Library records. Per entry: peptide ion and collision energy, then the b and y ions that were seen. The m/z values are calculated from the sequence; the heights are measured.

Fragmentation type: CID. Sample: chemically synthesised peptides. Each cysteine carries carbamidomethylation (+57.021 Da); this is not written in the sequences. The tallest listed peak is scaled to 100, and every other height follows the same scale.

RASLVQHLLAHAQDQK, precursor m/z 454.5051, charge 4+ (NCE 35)
(138.0893,1%) <y2^2>
(147.1128,1%) <y1>
(158.0924,1%) <b3^2>
(214.6344,1%) <b4^2>
(228.1455,1%) <b2>
(264.1686,1%) <b5^2>
(266.4682,1%) <y7^3>
(275.1714,8%) <y2>
(295.1506,1%) <y5^2>
(302.5154,1%) <b8^3>
(304.1629,1%) <y8^3>
(315.1775,1%) <b3>
(328.1979,1%) <b6^2>
(340.2101,1%) <b9^3>
(341.8576,1%) <y9^3>
(363.6801,1%) <y6^2>
(363.8891,1%) <b10^3>
(387.5439,2%) <y10^3>
(390.1983,1%) <y3>
(396.7274,4%) <b7^2>
(399.1987,1%) <y7^2>
(409.5754,5%) <b11^3>
(428.2616,4%) <b4>
(430.2301,1%) <y11^3>
(433.2544,2%) <b12^3>
(463.2529,1%) <y12^3>
(475.9406,2%) <b13^3>
(509.8115,2%) <b9^2>
(512.2827,3%) <y9^2>
(514.2830,100%) <b14^3>
(518.2569,1%) <y4>
(527.3300,4%) <b5>
(545.3300,5%) <b10^2>
(553.6373,1%) <y15^3>
(556.9691,3%) <b15^3>
(580.8122,9%) <y10^2>
(589.2940,5%) <y5>
(644.8415,1%) <y11^2>
(649.3780,1%) <b12^2>
(655.3886,4%) <b6>
(694.3757,1%) <y12^2>
(713.4073,1%) <b13^2>
(726.3529,1%) <y6>
(792.4475,1%) <b7>
(794.4337,1%) <y14^2>
(797.3900,1%) <y7>
(829.9523,1%) <y15^2>
(834.9501,1%) <b15^2>
(905.5316,1%) <b8>
(910.4741,1%) <y8>
(1018.6156,1%) <b9>
(1023.5582,1%) <y9>
(1089.6527,1%) <b10>

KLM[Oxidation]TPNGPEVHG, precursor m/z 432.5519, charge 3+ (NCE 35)
(195.1145,1%) <b3^2>
(213.0982,3%) <y2>
(221.1082,1%) <y4^2>
(242.1863,3%) <b2>
(245.6383,2%) <b4^2>
(269.6346,100%) <y5^2>
(294.1647,3%) <b5^2>
(298.1454,14%) <y6^2>
(312.1666,11%) <y3>
(351.1862,8%) <b6^2>
(355.1668,1%) <y7^2>
(379.6969,17%) <b7^2>
(389.2217,32%) <b3>
(403.6932,8%) <y8^2>
(428.2233,1%) <b8^2>
(441.2092,12%) <y4>
(454.2170,21%) <y9^2>
(490.2694,16%) <b4>
(492.7446,3%) <b9^2>
(527.7347,4%) <y10^2>
(538.2620,31%) <y5>
(542.2788,3%) <b10^2>
(584.2768,6%) <y11^2>
(587.3221,2%) <b5>
(595.2834,9%) <y6>
(610.8082,10%) <b11^2>
(701.3651,5%) <b6>
(709.3264,1%) <y7>
(758.3865,4%) <b7>
(806.3792,1%) <y8>
(855.4393,1%) <b8>
(1054.4623,1%) <y10>

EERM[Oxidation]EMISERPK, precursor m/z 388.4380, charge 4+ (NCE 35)
(134.0938,1%) <y3^3>
(147.1128,1%) <y1>
(177.1079,1%) <y4^3>
(200.6370,1%) <y3^2>
(208.1004,1%) <b3^2>
(243.8133,1%) <y6^3>
(244.1656,1%) <y2>
(259.0925,1%) <b2>
(265.1583,1%) <y4^2>
(287.4935,2%) <y7^3>
(308.6743,8%) <y5^2>
(330.5077,1%) <y8^3>
(346.1394,1%) <b5^2>
(365.2163,64%) <y6^2>
(379.5195,100%) <y9^3>
(400.2667,1%) <y3>
(411.6597,1%) <b6^2>
(415.1936,1%) <b3>
(430.7366,31%) <y7^2>
(431.5532,12%) <y10^3>
(468.2017,2%) <b7^2>
(468.8797,1%) <b11^3>
(474.5674,5%) <y11^3>
(495.2579,15%) <y8^2>
(511.7177,1%) <b8^2>
(529.3093,2%) <y4>
(562.2290,1%) <b4>
(568.7756,1%) <y9^2>
(576.2390,1%) <b9^2>
(616.3413,1%) <y5>
(691.2715,1%) <b5>
(729.4254,1%) <y6>
(860.4658,1%) <y7>

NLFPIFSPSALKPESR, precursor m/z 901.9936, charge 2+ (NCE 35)
(262.1510,6%) <y2>
(375.2027,24%) <b3>
(391.1936,1%) <y3>
(444.2509,2%) <y8^2>
(472.2554,3%) <b4>
(488.2463,35%) <y4>
(492.7773,3%) <y9^2>
(536.2933,3%) <y10^2>
(585.3395,3%) <b5>
(609.8275,12%) <y11^2>
(616.3413,12%) <y5>
(658.3741,1%) <b12^2>
(666.3695,3%) <y12^2>
(706.9005,3%) <b13^2>
(714.8959,100%) <y13^2>
(729.4254,6%) <y6>
(732.4079,6%) <b6>
(771.4218,1%) <b14^2>
(788.4301,87%) <y14^2>
(800.4625,4%) <y7>
(819.4399,5%) <b7>
(844.9722,5%) <y15^2>
(887.4945,5%) <y8>
(916.4927,1%) <b8>
(984.5472,56%) <y9>
(1003.5247,1%) <b9>
(1071.5793,47%) <y10>
(1074.5619,2%) <b10>
(1187.6459,6%) <b11>
(1218.6477,29%) <y11>
(1315.7408,8%) <b12>
(1331.7318,5%) <y12>
(1412.7937,1%) <b13>
(1428.7845,85%) <y13>
(1541.8362,5%) <b14>
(1575.8529,3%) <y14>
(1628.8683,1%) <b15>

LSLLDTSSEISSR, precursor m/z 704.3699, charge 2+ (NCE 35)
(201.1234,1%) <b2>
(262.1510,8%) <y2>
(314.2074,17%) <b3>
(349.1830,34%) <y3>
(383.1905,1%) <y7^2>
(427.2915,15%) <b4>
(462.2671,24%) <y4>
(491.2278,1%) <y9^2>
(542.3184,18%) <b5>
(547.7698,2%) <y10^2>
(591.3097,14%) <y5>
(604.3119,22%) <y11^2>
(643.3661,12%) <b6>
(647.8279,7%) <y12^2>
(678.3417,33%) <y6>
(730.3981,9%) <b7>
(765.3737,38%) <y7>
(817.4302,5%) <b8>
(866.4214,48%) <y8>
(946.4728,13%) <b9>
(981.4484,100%) <y9>
(1059.5569,20%) <b10>
(1094.5323,37%) <y10>
(1146.5889,7%) <b11>
(1207.6165,7%) <y11>
(1233.6208,1%) <b12>
(1294.6486,1%) <y12>

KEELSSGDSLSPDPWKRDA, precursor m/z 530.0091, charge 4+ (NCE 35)
(181.0951,1%) <y3^2>
(194.0974,1%) <b3^2>
(205.0819,1%) <y2>
(245.1426,1%) <y4^2>
(250.6394,1%) <b4^2>
(258.1415,1%) <y6^3>
(258.1448,1%) <b2>
(294.1554,2%) <b5^2>
(296.4839,1%) <y7^3>
(328.8348,5%) <y8^3>
(338.1823,1%) <y5^2>
(357.8455,7%) <y9^3>
(361.1830,1%) <y3>
(366.1821,2%) <b7^2>
(386.7086,45%) <y6^2>
(387.1874,45%) <b3>
(395.5401,6%) <y10^3>
(423.6956,8%) <b8^2>
(424.5508,17%) <y11^3>
(444.2221,8%) <y7^2>
(462.8931,5%) <y12^3>
(467.2116,18%) <b9^2>
(489.2780,3%) <y4>
(492.7485,32%) <y8^2>
(500.2715,52%) <b4>
(510.9109,22%) <y14^3>
(523.7537,1%) <b10^2>
(536.2645,100%) <y9^2>
(539.9216,5%) <y15^3>
(567.2697,18%) <b11^2>
(577.6163,2%) <y16^3>
(586.2845,2%) <b16^3>
(587.3035,20%) <b5>
(592.8066,31%) <y10^2>
(620.6305,2%) <y17^3>
(636.3226,16%) <y11^2>
(638.3182,5%) <b17^3>
(663.6447,2%) <y18^3>
(673.3095,10%) <b13^2>
(674.3356,14%) <b6>
(675.3573,7%) <y5>
(676.6605,8%) <b18^3>
(693.8361,16%) <y12^2>
(721.8359,4%) <b14^2>
(722.3468,7%) <y13^2>
(731.3570,14%) <b7>
(765.8628,3%) <y14^2>
(772.4100,9%) <y6>
(809.3788,1%) <y15^2>
(846.3840,8%) <b8>
(865.9208,1%) <y16^2>
(878.9230,1%) <b16^2>
(887.4370,1%) <y7>
(930.4421,1%) <y17^2>
(933.4160,5%) <b9>
(984.4897,1%) <y8>
(1014.4871,1%) <b18^2>
(1046.5000,1%) <b10>
(1071.5217,1%) <y9>
(1133.5321,1%) <b11>
(1184.6058,1%) <y10>

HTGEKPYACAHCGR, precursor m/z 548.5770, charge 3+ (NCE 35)
(175.1190,3%) <y1>
(239.1139,23%) <b2>
(265.1186,3%) <y4^2>
(300.6372,2%) <y5^2>
(380.6525,64%) <y6^2>
(392.1711,20%) <y3>
(407.1981,8%) <b7^2>
(416.1711,7%) <y7^2>
(425.1779,3%) <b4>
(442.7167,16%) <b8^2>
(529.2300,52%) <y4>
(600.2671,18%) <y5>
(626.7800,16%) <b11^2>
(650.3256,2%) <b6>
(703.3086,100%) <y12^2>
(735.3061,30%) <b13^2>
(753.8325,62%) <y13^2>
(760.2977,60%) <y6>
(813.3890,2%) <b7>
(831.3348,11%) <y7>
(884.4261,18%) <b8>
(994.3982,3%) <y8>
(1044.4568,6%) <b9>
(1091.4509,7%) <y9>

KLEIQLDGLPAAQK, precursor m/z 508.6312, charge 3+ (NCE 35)
(147.1128,1%) <y1>
(186.1181,1%) <b3^2>
(209.1264,1%) <y4^2>
(242.1863,3%) <b2>
(257.6528,64%) <y5^2>
(275.1714,2%) <y2>
(306.6894,4%) <b5^2>
(314.1949,2%) <y6^2>
(342.7056,3%) <y7^2>
(346.2085,8%) <y3>
(363.2314,6%) <b6^2>
(371.2289,7%) <b3>
(400.2191,5%) <y8^2>
(417.2456,7%) <y4>
(420.7449,14%) <b7^2>
(449.2556,15%) <b8^2>
(456.7611,8%) <y9^2>
(484.3130,45%) <b4>
(514.2984,100%) <y5>
(520.7904,1%) <y10^2>
(554.3240,1%) <b10^2>
(577.3324,3%) <y11^2>
(589.8426,1%) <b11^2>
(612.3715,18%) <b5>
(625.3611,1%) <b12^2>
(627.3824,3%) <y6>
(641.8537,4%) <y12^2>
(684.4039,18%) <y7>
(689.3904,6%) <b13^2>
(725.4556,6%) <b6>
(799.4308,8%) <y8>
(840.4825,4%) <b7>
(897.5040,20%) <b8>
(912.5149,1%) <y9>
(1010.5881,12%) <b9>
(1249.7151,1%) <b12>

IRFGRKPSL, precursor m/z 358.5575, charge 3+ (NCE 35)
(132.1019,3%) <y1>
(209.1341,1%) <b3^2>
(219.1339,1%) <y2>
(237.6448,1%) <b4^2>
(270.1924,2%) <b2>
(300.6950,1%) <y5^2>
(316.1867,5%) <y3>
(379.7428,10%) <b6^2>
(402.7400,3%) <y7^2>
(417.2609,1%) <b3>
(428.2692,4%) <b7^2>
(444.2816,1%) <y4>
(471.7852,13%) <b8^2>
(474.2823,1%) <b4>
(480.7905,100%) <y8^2>
(600.3828,1%) <y5>
(630.3834,1%) <b5>
(657.4042,1%) <y6>
(758.4784,1%) <b6>
(804.4727,1%) <y7>

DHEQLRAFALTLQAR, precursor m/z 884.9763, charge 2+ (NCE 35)
(246.1561,1%) <y2>
(253.0931,1%) <b2>
(374.2146,1%) <y3>
(382.1357,1%) <b3>
(460.2716,1%) <y8^2>
(487.2987,1%) <y4>
(499.2462,1%) <b8^2>
(510.1943,1%) <b4>
(534.7647,1%) <b9^2>
(573.8408,1%) <y10^2>
(588.3464,1%) <y5>
(591.3067,1%) <b10^2>
(623.2784,1%) <b5>
(630.3828,1%) <y11^2>
(641.8306,1%) <b11^2>
(694.4120,4%) <y12^2>
(698.3726,1%) <b12^2>
(701.4304,1%) <y6>
(758.9333,1%) <y13^2>
(762.4019,1%) <b13^2>
(772.4676,4%) <y7>
(779.3795,1%) <b6>
(797.9205,1%) <b14^2>
(827.4628,100%) <y14^2>
(850.4166,1%) <b7>
(919.5359,1%) <y8>
(990.5731,3%) <y9>
(997.4850,1%) <b8>
(1068.5221,1%) <b9>
(1146.6742,1%) <y10>
(1181.6062,1%) <b10>
(1259.7583,1%) <y11>
(1282.6538,1%) <b11>
(1387.8169,1%) <y12>
(1395.7379,1%) <b12>
(1516.8595,1%) <y13>
(1523.7965,1%) <b13>
(1594.8336,1%) <b14>

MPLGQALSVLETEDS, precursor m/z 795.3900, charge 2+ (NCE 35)
(342.1846,6%) <b3>
(350.1194,3%) <y3>
(399.2061,2%) <b4>
(451.1671,28%) <y4>
(527.2646,9%) <b5>
(580.2097,27%) <y5>
(598.3018,10%) <b6>
(693.2938,58%) <y6>
(711.3858,55%) <b7>
(798.4178,2%) <b8>
(879.3942,58%) <y8>
(897.4863,77%) <b9>
(992.4783,17%) <y9>
(1010.5703,59%) <b10>
(1063.5154,8%) <y10>
(1139.6129,100%) <b11>
(1191.5740,1%) <y11>
(1240.6606,20%) <b12>
(1248.5955,5%) <y12>
(1361.6794,1%) <y13>
(1369.7031,23%) <b13>
(1458.7322,1%) <y14>
(1484.7301,1%) <b14>

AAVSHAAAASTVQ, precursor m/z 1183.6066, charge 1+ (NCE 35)
(466.2408,3%) <b5>
(537.2780,20%) <b6>
(576.2988,1%) <y6>
(608.3151,25%) <b7>
(647.3359,2%) <y7>
(679.3522,43%) <b8>
(718.3730,3%) <y8>
(750.3893,89%) <b9>
(837.4213,39%) <b10>
(855.4319,7%) <y9>
(938.4690,25%) <b11>
(942.4639,9%) <y10>
(1037.5375,100%) <b12>
(1041.5323,6%) <y11>
(1112.5695,1%) <y12>